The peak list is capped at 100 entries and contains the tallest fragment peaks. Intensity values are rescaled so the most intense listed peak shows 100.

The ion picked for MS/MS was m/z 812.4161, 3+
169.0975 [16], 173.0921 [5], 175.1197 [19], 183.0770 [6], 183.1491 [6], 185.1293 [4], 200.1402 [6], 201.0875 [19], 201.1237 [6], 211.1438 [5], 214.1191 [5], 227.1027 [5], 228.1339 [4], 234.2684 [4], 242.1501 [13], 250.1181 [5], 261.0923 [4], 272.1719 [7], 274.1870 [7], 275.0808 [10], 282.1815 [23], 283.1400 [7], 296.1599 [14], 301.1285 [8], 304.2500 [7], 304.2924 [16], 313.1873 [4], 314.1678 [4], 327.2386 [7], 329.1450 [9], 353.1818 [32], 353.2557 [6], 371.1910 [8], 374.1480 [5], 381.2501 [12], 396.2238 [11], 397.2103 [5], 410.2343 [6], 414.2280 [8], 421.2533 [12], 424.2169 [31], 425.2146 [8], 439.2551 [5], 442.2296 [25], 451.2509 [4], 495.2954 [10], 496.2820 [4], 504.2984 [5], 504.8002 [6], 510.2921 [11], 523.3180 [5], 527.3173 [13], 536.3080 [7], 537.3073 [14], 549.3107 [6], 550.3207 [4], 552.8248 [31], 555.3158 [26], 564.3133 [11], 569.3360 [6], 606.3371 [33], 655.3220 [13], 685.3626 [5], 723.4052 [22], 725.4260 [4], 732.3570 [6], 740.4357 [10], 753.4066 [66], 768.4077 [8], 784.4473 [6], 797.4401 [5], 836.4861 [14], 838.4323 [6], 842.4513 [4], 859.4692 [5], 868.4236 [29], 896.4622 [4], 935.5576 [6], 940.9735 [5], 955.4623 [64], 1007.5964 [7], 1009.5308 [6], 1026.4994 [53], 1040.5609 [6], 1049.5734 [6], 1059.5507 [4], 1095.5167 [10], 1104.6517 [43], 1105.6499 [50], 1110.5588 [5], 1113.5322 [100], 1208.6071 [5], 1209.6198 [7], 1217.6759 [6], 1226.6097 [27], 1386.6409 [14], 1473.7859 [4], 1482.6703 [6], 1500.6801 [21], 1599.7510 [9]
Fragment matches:
- 175.1197: y_1 +R
- 274.1870: y_2 +V
- 421.2533: y_3 +F
- 549.3107: y_4 +Q
- 606.3371: y_5 +G
- 753.4066: y_6 +F
- 868.4236: y_7 +D
- 955.4623: y_8 +S
- 1026.4994: y_9 +A
- 1113.5322: y_10 +S
- 1226.6097: y_11 +L
- 1386.6409: y_12 +C[Carbamidomethyl]
- 1500.6801: y_13 +N
- 1599.7510: y_14 +V
- 940.9735: y_17^2 +PAI
- 201.0875: b_2 +EA
- 314.1678: b_3 +L
- 371.1910: b_4 +G
- 442.2296: b_5 +A
- 555.3158: b_6 +L
- 723.4052: b_8 +PA
- 836.4861: b_9 +I
- 935.5576: b_10 +V
- 1209.6198: b_12 +NC[Carbamidomethyl]
- 1095.5167: y_10-H2O
- 1208.6071: y_11-H2O
- 1482.6703: y_13-H2O
- 183.0770: b_2-H2O
- 296.1599: b_3-H2O
- 353.1818: b_4-H2O
- 424.2169: b_5-H2O
- 537.3073: b_6-H2O
- 173.0921: a_2
- 527.3173: a_6
- 169.0975: int(PA)
- 183.1491: int(LP-CO)
- 185.1293: int(AL)
- 201.1237: int(LS)
- 211.1438: int(LP)
- 214.1191: int(VN)
- 242.1501: int(ALG)
- 275.0808: int(NC[Carbamidomethyl])
- 282.1815: int(ALP)
- 313.1873: int(ALGA)
- 374.1480: int(VNC[Carbamidomethyl])
- 381.2501: int(PAIV)
- 495.2954: int(PAIVN)
- 655.3220: int(PAIVNC[Carbamidomethyl])
First choice: EALGALPAIVNC[Carbamidomethyl]LSASDFGQFVR, probability 99%
Modifications: carbamidomethylation on C12
Calculated monoisotopic mass: 2434.2315 Da
Precursor mass error: -2.1 ppm
Bond coverage: 20 of 22
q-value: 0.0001
Species: Toxoplasma gondii
Neutral mass: 2434.226 Da

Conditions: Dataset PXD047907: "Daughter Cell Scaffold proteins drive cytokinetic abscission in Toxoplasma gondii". Species: Toxoplasma gondii GT1. The sample: material: tachyzoites. Proteins were proteolysed with trypsin. The peptides were measured on Q Exactive.